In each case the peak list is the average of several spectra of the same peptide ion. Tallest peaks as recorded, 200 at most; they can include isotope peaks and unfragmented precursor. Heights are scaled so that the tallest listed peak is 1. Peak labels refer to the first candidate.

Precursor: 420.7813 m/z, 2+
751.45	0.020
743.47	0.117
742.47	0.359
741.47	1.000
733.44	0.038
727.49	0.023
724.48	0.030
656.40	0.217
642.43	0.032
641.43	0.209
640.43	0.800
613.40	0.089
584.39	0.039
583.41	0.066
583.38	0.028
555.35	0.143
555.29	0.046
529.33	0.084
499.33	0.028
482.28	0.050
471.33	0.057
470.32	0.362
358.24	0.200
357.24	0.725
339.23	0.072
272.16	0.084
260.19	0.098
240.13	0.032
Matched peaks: 260.19 = y2 +LK; 357.24 = y3 +P; 470.32 = y4 +L; 583.41 = y5 +I; 640.43 = y6 +G; 741.47 = y7 +T; 339.23 = y3-18; 240.13 = b3-18; 272.16 = int TGI; 358.24 = y3 M+1; 471.33 = y4 M+1; 641.43 = y6 M+1; 642.43 = y6 M+2; 742.47 = y7 M+1; 743.47 = y7 M+2
Top candidate: VTGILPLK
Match probability: 99%
Mods: none
Chemical formula: C40H73N9O10

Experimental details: The sample is from Zea mays. These are CID spectra.